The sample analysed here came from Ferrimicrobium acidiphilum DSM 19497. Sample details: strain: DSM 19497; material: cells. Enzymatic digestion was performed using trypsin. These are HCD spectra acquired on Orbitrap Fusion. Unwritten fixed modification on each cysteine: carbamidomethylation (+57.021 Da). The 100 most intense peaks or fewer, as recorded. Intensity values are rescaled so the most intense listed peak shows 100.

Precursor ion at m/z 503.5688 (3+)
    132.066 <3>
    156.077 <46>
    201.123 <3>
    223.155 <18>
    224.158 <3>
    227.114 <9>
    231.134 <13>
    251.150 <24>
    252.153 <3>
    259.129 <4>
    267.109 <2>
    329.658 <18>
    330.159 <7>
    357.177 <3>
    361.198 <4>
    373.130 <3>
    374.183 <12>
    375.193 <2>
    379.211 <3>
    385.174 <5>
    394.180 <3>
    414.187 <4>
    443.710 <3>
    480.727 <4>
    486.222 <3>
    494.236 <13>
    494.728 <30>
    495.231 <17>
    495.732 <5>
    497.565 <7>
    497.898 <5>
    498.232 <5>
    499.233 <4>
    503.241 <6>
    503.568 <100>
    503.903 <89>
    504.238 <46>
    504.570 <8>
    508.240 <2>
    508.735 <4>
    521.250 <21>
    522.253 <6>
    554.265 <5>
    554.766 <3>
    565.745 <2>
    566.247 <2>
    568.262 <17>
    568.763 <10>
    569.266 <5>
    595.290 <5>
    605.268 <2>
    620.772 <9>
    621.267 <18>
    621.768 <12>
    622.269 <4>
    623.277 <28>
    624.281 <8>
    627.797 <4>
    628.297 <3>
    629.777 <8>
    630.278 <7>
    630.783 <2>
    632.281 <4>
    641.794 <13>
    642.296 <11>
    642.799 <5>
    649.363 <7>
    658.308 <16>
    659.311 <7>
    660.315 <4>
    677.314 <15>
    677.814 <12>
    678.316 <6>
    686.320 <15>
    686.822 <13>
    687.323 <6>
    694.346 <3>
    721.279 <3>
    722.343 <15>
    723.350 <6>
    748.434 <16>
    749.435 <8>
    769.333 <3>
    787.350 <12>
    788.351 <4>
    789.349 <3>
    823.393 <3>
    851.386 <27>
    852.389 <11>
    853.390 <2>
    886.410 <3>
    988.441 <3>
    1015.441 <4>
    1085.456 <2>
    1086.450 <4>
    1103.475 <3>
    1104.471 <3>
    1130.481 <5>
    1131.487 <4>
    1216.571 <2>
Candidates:
  HLQDEVEHFFAH	0.99
Mods: none; Chemical formula: C69H93N19O20; Calculated mass: 1507.6844 Da; Precursor error: +0.1 ppm; Share of listed intensity explained: 88%; Protein: Inorganic pyrophosphatase (ppa, A0A0D8FST2); Position in protein: 115-126; Protein's organism: Ferrimicrobium acidiphilum; Neutral mass: 1507.685 Da; Termini: one end was not made by the enzyme; Residues the ladder does not order: none
Marked peaks:
mz,ion
156.077,y1
223.155,a2
224.158,a2 isotope
227.114,y2
251.150,b2
252.153,b2 isotope
267.109,int(EH)
329.658,y5++
330.159,y5++ isotope
357.177,int(LQD)
361.198,b3-H2O
374.183,y3
379.211,b3
385.174,y6-H2O++
394.180,y6++
443.710,y7++
486.222,int(LQDE)
494.236,b4
494.728,b8++
495.231,b8++ isotope
495.732,b8++ 2nd isotope
497.565,precursor-H2O+++
497.898,precursor-H2O+++ isotope
498.232,precursor-H2O+++ 2nd isotope
503.241,y4-H2O
503.568,precursor+++
503.903,precursor+++ isotope
504.238,precursor+++ 2nd isotope
504.570,precursor+++ 3rd isotope
508.240,y8++
521.250,y4
522.253,y4 isotope
565.745,y9++
566.247,y9++ isotope
568.262,b9++
568.763,b9++ isotope
569.266,b9++ 2nd isotope
605.268,b5-H2O
620.772,y10-H2O++
621.267,y10-NH3++
621.768,y10-NH3++ isotope
622.269,y10-NH3++ 2nd isotope
623.277,b5
624.281,b5 isotope
629.777,y10++
630.278,y10++ isotope
630.783,y10++ 2nd isotope
641.794,b10++
642.296,b10++ isotope
642.799,b10++ 2nd isotope
658.308,y5
659.311,y5 isotope
660.315,y5 2nd isotope
677.314,b11++
677.814,b11++ isotope
678.316,b11++ 2nd isotope
686.320,y11++
686.822,y11++ isotope
687.323,y11++ 2nd isotope
694.346,a6
722.343,b6
723.350,b6 isotope
769.333,y6-H2O
787.350,y6
788.351,y6 isotope
789.349,y6 2nd isotope
823.393,a7
851.386,b7
852.389,b7 isotope
853.390,b7 2nd isotope
988.441,b8
1130.481,y9
1131.487,y9 isotope